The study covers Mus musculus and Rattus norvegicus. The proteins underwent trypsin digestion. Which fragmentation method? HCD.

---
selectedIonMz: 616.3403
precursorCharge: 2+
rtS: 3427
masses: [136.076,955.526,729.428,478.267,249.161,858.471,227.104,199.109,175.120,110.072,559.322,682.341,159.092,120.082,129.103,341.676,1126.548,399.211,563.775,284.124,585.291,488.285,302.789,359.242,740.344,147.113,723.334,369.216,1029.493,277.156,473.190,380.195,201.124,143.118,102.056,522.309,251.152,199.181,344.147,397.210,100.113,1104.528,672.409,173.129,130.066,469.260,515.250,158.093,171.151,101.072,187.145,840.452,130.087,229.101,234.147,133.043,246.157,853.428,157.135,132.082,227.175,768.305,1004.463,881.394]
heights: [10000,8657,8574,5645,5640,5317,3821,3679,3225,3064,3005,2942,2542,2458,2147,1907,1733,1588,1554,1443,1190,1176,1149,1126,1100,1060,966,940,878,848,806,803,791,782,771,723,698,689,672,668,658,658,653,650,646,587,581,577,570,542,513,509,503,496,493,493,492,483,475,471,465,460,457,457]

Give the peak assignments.
102.056 E immonium, 136.076 Y immonium, 158.093 y1-NH3, 175.120 y1, 199.109 int(PE-CO), 227.104 int(PE), 246.157 y2, 249.161 a2, 277.156 b2, 284.124 int(PEG), 359.242 y3, 397.210 int(PEGL), 469.260 y9-H2O++, 478.267 y9++, 488.285 y4, 559.322 y5, 672.409 y6, 729.428 y7, 858.471 y8, 955.526 y9

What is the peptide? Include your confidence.
LYPEGLAQ[Deamidated]LAR
Assignment confidence: 99%

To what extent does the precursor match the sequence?
Expected m/z 616.3377; deviation +4.2 ppm.

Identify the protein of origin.
V-type proton ATPase subunit d 1 (Atp6v0d1, P51863, Mus musculus), residues 247 to 257; it is shared, with other genes numbering 1.